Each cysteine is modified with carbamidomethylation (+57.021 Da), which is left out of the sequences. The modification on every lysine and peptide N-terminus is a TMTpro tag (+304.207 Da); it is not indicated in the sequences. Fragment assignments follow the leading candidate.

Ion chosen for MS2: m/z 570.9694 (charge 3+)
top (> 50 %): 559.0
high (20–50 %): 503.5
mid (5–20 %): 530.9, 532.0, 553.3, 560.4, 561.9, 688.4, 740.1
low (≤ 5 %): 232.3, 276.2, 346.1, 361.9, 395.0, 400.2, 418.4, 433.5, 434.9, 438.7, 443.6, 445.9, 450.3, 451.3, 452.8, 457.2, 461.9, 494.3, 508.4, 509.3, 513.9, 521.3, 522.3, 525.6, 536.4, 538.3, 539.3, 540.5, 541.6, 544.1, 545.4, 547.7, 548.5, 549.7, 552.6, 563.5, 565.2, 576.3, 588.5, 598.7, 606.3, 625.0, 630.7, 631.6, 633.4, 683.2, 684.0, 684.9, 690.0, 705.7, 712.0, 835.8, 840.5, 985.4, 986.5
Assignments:
- 560.4: y5
- 688.4: y7
- 438.7: y9²⁺
- 588.5: b3-H2O
- 532.0: b9-H2O²⁺
Sequence: TVTTGASTGADVNGR [90%]
Formula: C63[13C]7H120N20[15N]2O27
Error: -0.3 ppm
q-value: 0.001
Measured neutral mass: 1709.886 Da
Termini: one end was not made by the enzyme

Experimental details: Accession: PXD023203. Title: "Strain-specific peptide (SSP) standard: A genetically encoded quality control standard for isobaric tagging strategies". This sample is of Mus musculus origin. Recorded for this sample: material: liver; mixed channels: liver from 8 mouse strains (129S1/SvImJ, A/J, C57BL/6J, CAST/EiJ, NOD/ShiLtJ, NZO/HlLtJ, PWK/PhJ, WSB/EiJ). The protease here was trypsin. Recorded with CID fragmentation (instrument: Orbitrap Eclipse). Expect fragment mass errors of up to 0.5 m/z.